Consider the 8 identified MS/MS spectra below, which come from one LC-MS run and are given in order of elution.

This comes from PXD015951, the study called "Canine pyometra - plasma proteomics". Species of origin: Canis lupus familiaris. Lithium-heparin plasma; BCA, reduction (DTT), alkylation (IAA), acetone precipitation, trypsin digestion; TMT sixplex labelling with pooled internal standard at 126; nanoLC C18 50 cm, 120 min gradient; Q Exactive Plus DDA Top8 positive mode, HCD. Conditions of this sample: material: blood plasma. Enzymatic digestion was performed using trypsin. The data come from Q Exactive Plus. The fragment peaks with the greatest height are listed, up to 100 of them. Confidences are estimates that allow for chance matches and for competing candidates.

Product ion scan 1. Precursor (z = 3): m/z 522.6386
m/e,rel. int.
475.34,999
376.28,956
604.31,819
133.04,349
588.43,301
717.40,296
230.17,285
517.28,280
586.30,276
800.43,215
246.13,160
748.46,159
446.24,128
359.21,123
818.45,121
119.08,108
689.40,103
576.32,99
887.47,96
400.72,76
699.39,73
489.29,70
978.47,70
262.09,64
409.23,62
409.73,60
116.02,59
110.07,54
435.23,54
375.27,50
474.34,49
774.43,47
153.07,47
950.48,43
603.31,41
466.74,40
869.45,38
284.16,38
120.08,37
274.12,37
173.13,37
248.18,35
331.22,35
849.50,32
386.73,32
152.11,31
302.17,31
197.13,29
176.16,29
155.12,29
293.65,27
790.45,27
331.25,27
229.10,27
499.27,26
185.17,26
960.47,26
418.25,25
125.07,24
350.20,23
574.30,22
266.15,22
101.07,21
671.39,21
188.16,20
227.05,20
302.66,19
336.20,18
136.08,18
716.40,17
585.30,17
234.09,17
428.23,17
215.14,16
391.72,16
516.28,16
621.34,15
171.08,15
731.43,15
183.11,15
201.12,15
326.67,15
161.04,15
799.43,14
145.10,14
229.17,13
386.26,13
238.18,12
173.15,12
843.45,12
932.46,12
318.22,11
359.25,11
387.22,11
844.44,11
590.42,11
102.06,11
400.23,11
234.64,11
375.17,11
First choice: (tmt)-ESASLTC(cam)LVK(tmt) (confidence 0.99)
Theoretical neutral mass: 1564.8900 Da | Mass error: +2.5 ppm | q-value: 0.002 | Residues whose order the peaks leave open: none
Peak annotations: Imm-E (102.06), Imm-C(cam) (133.04), internal-SL-28 (173.13), internal-SL-18 (183.11), internal-LT-18 (197.13), internal-SL (201.12), internal-LT (215.14), cleaved tag (230.17), internal-TC(cam)-28 (234.09), y2^2 (238.18), internal-C(cam)L-28 (246.13), internal-TC(cam) (262.09), internal-C(cam)L (274.12), internal-SLT-18 (284.16), internal-SLT (302.17), a1 (331.22), b1 (359.21), y1-17 (359.25), internal-LTC(cam) (375.17), y1 (376.28), a2 (418.25), b2-18 (428.23), b2 (446.24), y2 (475.34), a3 (489.29), b3-18 (499.27), b3 (517.28), a4 (576.32), b4-18 (586.30), y3 (588.43), b4 (604.31), a5 (689.40), b5-18 (699.39), b5 (717.40), y4-17 (731.43), y4 (748.46), a6 (790.45), b6-18 (800.43), b6 (818.45), y5 (849.50), a7 (950.48), b7-18 (960.47), b7 (978.47)

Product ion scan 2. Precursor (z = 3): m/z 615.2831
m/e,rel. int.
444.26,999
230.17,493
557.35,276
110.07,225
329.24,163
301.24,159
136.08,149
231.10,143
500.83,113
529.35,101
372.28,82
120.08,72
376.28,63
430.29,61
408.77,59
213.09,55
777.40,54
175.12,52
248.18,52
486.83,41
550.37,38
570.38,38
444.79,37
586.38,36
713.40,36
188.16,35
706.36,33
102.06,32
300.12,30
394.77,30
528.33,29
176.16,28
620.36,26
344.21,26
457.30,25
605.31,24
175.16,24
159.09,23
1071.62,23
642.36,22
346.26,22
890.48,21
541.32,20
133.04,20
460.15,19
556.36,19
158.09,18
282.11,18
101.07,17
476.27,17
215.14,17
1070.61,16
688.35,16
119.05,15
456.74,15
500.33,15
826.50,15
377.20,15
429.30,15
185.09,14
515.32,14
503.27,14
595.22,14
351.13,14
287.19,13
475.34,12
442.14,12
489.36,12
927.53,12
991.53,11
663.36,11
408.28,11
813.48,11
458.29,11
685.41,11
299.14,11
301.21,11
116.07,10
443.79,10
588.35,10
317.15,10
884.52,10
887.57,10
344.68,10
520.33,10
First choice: (tmt)-M(ox)VETALTPDSC(cam)YPD (confidence 0.90)
Theoretical neutral mass: 1842.8219 Da | Mass error: +3.0 ppm | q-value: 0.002 | Residues whose order the peaks leave open: P8-Y12, P13-D14
Peak annotations: Imm-E (102.06), Imm-C(cam) (133.04), Imm-Y (136.08), y2-18 (213.09), cleaved tag (230.17), y2 (231.10), b1 (377.20), b2 (476.27), b3-64 (541.32), b3 (605.31), b4-64 (642.36), b4-18 (688.35), b4 (706.36), b5-64 (713.40), b5 (777.40), b6 (890.48), b7-64 (927.53), b7 (991.53)

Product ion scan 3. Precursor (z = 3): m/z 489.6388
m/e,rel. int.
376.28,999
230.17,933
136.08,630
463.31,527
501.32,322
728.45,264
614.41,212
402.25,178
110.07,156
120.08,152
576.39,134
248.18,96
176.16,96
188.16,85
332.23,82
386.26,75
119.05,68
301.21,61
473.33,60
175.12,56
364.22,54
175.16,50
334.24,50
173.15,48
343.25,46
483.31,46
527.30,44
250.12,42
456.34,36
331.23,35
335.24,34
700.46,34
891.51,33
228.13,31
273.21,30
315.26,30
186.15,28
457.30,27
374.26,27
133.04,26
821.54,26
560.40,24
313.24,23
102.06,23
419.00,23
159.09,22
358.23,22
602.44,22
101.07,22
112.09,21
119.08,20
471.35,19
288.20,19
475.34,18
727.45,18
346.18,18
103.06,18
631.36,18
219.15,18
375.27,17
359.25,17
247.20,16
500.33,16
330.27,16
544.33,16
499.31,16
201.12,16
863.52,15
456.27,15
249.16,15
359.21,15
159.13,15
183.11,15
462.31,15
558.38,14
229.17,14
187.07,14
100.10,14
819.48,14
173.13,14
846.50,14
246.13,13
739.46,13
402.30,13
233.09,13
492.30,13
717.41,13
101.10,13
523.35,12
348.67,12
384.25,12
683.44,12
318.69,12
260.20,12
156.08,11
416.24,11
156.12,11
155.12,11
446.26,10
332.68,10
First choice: (tmt)-ATVLNYLSK(tmt) (confidence 0.99)
Theoretical neutral mass: 1465.8910 Da | Mass error: +2.4 ppm | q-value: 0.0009 | Residues whose order the peaks leave open: none
Peak annotations: Imm-Y (136.08), internal-TV-28 (173.13), internal-TV-18 (183.11), internal-TV (201.12), internal-LN (228.13), cleaved tag (230.17), a1 (273.21), b1 (301.21), y1-17 (359.25), a2 (374.26), y1 (376.28), b2-18 (384.25), b2 (402.25), y2 (463.31), a3 (473.33), b3-18 (483.31), b3 (501.32), y3-18 (558.38), y3 (576.39), b4 (614.41), a5 (700.46), b5 (728.45), y4 (739.46), a6 (863.52), b6 (891.51)

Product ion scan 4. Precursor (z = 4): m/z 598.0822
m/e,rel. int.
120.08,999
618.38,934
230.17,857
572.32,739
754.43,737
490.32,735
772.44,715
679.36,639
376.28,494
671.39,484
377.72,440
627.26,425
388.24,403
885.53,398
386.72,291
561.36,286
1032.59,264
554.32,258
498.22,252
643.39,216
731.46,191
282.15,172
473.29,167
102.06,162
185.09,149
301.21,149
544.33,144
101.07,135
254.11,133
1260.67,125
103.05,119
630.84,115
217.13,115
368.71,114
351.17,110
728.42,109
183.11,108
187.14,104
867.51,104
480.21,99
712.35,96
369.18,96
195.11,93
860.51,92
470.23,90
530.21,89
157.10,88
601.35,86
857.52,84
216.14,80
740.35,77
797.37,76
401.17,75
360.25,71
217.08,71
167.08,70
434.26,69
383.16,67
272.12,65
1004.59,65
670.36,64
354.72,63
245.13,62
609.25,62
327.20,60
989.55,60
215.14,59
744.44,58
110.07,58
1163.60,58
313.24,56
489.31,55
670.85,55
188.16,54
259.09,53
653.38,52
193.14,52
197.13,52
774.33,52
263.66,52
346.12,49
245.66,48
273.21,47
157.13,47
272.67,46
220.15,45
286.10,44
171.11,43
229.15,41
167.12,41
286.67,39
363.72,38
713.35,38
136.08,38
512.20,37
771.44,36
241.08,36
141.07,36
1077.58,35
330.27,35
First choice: (tmt)-ASPSVTLFPPSSEELGANK(tmt) (confidence 0.99)
Theoretical neutral mass: 2388.2942 Da | Mass error: +2.3 ppm | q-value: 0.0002 | Residues whose order the peaks leave open: P3-S4, P10-S12
Peak annotations: Imm-E (102.06), Imm-F (120.08), internal-SP-28 (157.10), internal-SP-18 (167.08), internal-PP-28 (167.12), internal-LG (171.11), internal-SP (185.09), internal-TL-28 (187.14), internal-PP (195.11), internal-TL-18 (197.13), internal-TL (215.14), internal-SE (217.08), internal-FP-28 (217.13), cleaved tag (230.17), internal-EE-18 (241.08), internal-FP (245.13), y2^2 (245.66), internal-SPS-18 (254.11), internal-EE (259.09), internal-SPS (272.12), y3-17^2 (272.67), a1 (273.21), internal-PPS (282.15), b1 (301.21), internal-SEE (346.12), a2 (360.25), internal-PPSS (369.18), y1 (376.28), b2 (388.24), internal-PSSE (401.17), y2-17 (473.29), y2 (490.32), internal-PPSSE (498.22), internal-PSSEE (530.21), y3-17 (544.33), b4-18 (554.32), y3 (561.36), b4 (572.32), y4-17 (601.35), y4 (618.38), internal-PPSSEE (627.26), y10^2 (630.84), a5 (643.39), b5-18 (653.38), y11-18^2 (670.36), y11-17^2 (670.85), b5 (671.39), y11^2 (679.36), y5 (731.46), a6 (744.44), b6-18 (754.43), b6 (772.44), y6 (860.51), b7-18 (867.51), b7 (885.53), y7 (989.55), b8 (1032.59), y10 (1260.67)

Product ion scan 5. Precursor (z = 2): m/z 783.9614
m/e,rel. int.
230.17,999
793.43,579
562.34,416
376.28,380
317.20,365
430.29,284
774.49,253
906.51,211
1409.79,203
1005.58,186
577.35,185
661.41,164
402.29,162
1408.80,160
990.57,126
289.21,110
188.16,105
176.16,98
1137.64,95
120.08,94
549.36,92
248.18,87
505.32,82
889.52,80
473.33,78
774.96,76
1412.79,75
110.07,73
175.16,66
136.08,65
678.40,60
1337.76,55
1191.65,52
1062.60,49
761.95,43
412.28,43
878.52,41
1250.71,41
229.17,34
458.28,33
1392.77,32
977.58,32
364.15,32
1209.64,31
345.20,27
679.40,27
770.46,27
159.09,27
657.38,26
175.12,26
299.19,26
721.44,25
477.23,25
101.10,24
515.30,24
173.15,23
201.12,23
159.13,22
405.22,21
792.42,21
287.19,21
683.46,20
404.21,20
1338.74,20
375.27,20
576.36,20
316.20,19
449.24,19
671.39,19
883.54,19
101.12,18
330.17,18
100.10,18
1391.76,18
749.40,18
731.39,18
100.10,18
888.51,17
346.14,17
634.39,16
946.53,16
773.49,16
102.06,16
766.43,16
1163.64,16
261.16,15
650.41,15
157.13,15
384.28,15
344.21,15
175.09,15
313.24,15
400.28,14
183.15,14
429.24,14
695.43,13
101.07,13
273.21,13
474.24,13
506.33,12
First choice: (tmt)-SLFTDLVGEK(tmt) (confidence 0.99)
Theoretical neutral mass: 1565.9071 Da | Mass error: +0.8 ppm | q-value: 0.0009 | Residues whose order the peaks leave open: none
Peak annotations: Imm-E (102.06), Imm-F (120.08), cleaved tag (230.17), internal-LF (261.16), a1 (289.21), b1 (317.20), internal-TDL (330.17), internal-FTD-18 (346.14), internal-FTD (364.15), y1 (376.28), a2 (402.29), b2-18 (412.28), internal-TDLV (429.24), b2 (430.29), y2 (505.32), a3 (549.36), y3 (562.34), b3 (577.35), a4 (650.41), y4 (661.41), b4 (678.40), y5 (774.49), precursor-18^2 (774.96), b5 (793.43), a6 (878.52), b6-18 (888.51), y6 (889.52), b6 (906.51), a7 (977.58), y7 (990.57), b7 (1005.58), b8 (1062.60), y8 (1137.64), b9 (1191.65), y9 (1250.71)

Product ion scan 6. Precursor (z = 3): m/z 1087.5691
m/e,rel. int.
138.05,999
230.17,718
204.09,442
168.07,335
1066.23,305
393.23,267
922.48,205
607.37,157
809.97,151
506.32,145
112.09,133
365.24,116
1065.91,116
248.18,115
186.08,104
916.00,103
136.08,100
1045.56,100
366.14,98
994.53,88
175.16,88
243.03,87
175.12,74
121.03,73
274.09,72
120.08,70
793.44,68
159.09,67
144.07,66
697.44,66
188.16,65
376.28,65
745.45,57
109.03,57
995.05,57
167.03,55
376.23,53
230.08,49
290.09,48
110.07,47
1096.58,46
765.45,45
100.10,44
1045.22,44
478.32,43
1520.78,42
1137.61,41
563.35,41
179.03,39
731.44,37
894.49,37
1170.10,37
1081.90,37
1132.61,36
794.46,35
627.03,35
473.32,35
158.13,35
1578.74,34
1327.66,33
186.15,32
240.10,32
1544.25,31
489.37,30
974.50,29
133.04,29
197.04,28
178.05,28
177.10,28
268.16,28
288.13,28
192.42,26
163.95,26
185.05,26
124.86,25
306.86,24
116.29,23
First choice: (tmt)-YLTWEPLK(tmt)EPDQTNM(ox)FAVTSM(ox)LR (confidence 0.90)
Theoretical neutral mass: 3259.6663 Da | Mass error: +5.9 ppm | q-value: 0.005 | Residues whose order the peaks leave open: P6-L7, P10-D11, Q12-L22
Peak annotations: Imm-R-17 (112.09), Imm-F (120.08), Imm-Y (136.08), Imm-W (159.09), y1 (175.12), cleaved tag (230.17), a1 (365.24), b1 (393.23), a2 (478.32), b2 (506.32), b3 (607.37), internal-EPLK(tmt) (697.44), b8^2 (745.45), a4 (765.45), b4 (793.44), b9^2 (809.97), a5 (894.49), b11^2 (916.00), b5 (922.48), precursor-64^3 (1066.23), precursor-17^3 (1081.90), b7 (1132.61), y18^2 (1170.10), y20^2 (1327.66)

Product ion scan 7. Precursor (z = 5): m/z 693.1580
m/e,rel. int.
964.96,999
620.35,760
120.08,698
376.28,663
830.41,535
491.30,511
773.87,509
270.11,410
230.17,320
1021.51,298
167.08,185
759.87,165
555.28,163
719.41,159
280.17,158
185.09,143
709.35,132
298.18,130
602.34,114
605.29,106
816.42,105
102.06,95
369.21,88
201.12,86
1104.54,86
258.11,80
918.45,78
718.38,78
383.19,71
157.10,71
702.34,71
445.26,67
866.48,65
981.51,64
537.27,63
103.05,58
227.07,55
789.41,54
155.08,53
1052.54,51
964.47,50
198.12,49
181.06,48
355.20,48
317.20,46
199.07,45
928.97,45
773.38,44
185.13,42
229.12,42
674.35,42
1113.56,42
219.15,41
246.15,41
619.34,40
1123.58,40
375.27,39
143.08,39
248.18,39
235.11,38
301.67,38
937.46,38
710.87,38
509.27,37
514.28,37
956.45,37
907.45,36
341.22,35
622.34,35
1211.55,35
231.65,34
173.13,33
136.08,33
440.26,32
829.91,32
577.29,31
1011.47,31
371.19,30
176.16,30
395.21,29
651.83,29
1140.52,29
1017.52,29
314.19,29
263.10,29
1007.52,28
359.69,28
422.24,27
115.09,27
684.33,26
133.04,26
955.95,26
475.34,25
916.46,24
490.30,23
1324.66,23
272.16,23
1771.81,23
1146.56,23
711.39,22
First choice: (tmt)-SQC(cam)LAEVERDELPGDLPSLAADFVEDK(tmt) (confidence 0.99)
Theoretical neutral mass: 3460.7438 Da | Mass error: +2.8 ppm | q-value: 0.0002 | Residues whose order the peaks leave open: P13-G14, P17-S18
Peak annotations: Imm-E (102.06), internal-AA-28 (115.09), Imm-F (120.08), Imm-C(cam) (133.04), internal-AA (143.08), internal-PG (155.08), internal-PS-28 (157.10), internal-PS-18 (167.08), internal-SL-28 (173.13), internal-PS (185.09), internal-LA (185.13), internal-SL (201.12), internal-EV (229.12), cleaved tag (230.17), internal-DF-28 (235.11), y2^2 (246.15), internal-AAD (258.11), internal-DF (263.10), internal-PGD (270.11), internal-SLA (272.16), internal-LPS-18 (280.17), internal-LPS (298.18), y3-18^2 (301.67), b1 (317.20), internal-PSLA (369.21), internal-LAAD (371.19), y1 (376.28), internal-LPGD (383.19), b2 (445.26), y2 (491.30), internal-PSLAAD (555.28), a3 (577.29), y3-18 (602.34), b3 (605.29), y3 (620.35), b9^2 (651.83), b10^2 (709.35), y11^2 (710.87), b4 (718.38), y4 (719.41), b11^2 (773.87), b5 (789.41), y13-17^2 (816.42), b12^2 (830.41), y5 (866.48), b14^2 (907.45), b6 (918.45), b15-18^2 (955.95), b15-17^2 (956.45), b15^2 (964.96), y6 (981.51), b7 (1017.52), b16^2 (1021.51), y7 (1052.54), b18-18^2 (1104.54), b18^2 (1113.56), y8 (1123.58), b8 (1146.56)

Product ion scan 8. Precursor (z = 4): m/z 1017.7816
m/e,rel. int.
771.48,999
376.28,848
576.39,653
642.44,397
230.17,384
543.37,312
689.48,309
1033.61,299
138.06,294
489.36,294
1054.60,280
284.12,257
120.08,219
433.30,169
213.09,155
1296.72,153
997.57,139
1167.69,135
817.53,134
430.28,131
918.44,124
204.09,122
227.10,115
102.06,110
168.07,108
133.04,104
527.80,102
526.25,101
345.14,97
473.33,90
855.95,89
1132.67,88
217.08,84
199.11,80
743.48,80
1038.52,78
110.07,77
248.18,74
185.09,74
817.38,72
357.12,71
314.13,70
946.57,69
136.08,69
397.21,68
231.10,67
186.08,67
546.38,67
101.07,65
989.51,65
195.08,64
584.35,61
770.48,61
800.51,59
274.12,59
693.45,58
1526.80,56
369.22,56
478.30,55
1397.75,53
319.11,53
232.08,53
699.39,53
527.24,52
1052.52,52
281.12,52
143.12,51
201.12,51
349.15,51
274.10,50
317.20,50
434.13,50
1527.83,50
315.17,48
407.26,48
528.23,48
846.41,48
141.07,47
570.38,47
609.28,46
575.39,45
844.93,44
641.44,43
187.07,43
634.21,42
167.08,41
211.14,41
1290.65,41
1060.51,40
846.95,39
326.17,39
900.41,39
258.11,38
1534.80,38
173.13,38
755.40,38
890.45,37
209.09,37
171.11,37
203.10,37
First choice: (tmt)-SLLVEPEGLETETTFNSLLC(cam)ASDAEVSEQLSLK(tmt) (confidence 0.99)
Theoretical neutral mass: 4067.0914 Da | Mass error: +1.5 ppm | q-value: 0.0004 | Residues whose order the peaks leave open: P6-E7, T13-A21, S22-E25
Peak annotations: Imm-Q (101.07), Imm-E (102.06), Imm-F (120.08), Imm-C(cam) (133.04), internal-GL-28 (143.12), internal-GL (171.11), internal-SL-28 (173.13), internal-TT-18 (185.09), internal-EG (187.07), internal-EP-28 (199.11), internal-SL (201.12), internal-TT (203.10), internal-EP-18 (209.09), internal-ET-18 (213.09), internal-SE (217.08), internal-EP (227.10), cleaved tag (230.17), internal-ET (231.10), internal-C(cam)A (232.08), internal-EQ (258.11), internal-LC(cam) (274.12), internal-PEG (284.12), internal-NSL (315.17), b1 (317.20), internal-C(cam)AS (319.11), internal-VEP (326.17), internal-SEQ (345.14), internal-FNS (349.15), y1 (376.28), internal-PEGL (397.21), b2 (430.28), internal-C(cam)ASD (434.13), y2 (489.36), internal-PEGLE (526.25), b3 (543.37), y3 (576.39), b4 (642.44), y4 (689.48), a5 (743.48), b5 (771.48), y5-17 (800.51), y5 (817.53), y6 (946.57), b7 (997.57), y7 (1033.61), b8 (1054.60), y8 (1132.67), b9 (1167.69), b10 (1296.72), b11 (1397.75), b12 (1526.80), y12 (1534.80)